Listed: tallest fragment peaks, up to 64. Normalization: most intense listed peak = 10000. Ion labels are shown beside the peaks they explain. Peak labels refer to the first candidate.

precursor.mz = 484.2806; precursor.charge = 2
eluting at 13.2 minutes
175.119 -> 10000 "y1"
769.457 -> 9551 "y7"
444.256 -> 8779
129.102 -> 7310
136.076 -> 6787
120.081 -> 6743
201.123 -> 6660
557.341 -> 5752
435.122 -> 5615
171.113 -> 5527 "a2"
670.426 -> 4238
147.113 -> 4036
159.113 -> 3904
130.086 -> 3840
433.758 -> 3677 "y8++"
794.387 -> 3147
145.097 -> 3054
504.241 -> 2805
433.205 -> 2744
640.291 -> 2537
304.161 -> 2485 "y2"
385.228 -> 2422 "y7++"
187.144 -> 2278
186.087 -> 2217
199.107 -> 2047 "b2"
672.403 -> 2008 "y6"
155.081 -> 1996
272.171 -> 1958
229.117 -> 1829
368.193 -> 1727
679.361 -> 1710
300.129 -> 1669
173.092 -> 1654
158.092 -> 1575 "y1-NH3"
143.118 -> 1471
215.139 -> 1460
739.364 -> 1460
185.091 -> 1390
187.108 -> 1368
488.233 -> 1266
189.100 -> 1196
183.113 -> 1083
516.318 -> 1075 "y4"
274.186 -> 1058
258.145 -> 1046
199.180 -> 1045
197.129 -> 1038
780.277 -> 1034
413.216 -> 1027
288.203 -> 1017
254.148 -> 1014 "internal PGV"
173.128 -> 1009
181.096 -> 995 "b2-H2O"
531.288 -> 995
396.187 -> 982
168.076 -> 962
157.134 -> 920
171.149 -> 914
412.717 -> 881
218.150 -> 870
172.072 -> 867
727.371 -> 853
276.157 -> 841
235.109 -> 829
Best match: TPPGVIVER - 99%
Modified residues: none
Elemental formula: C43H74N12O13
Precursor mass error: -3.3 ppm
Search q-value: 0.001

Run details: Digestion enzyme: trypsin. The mass spectrometer used was Q Exactive HF, with HCD as the fragmentation method.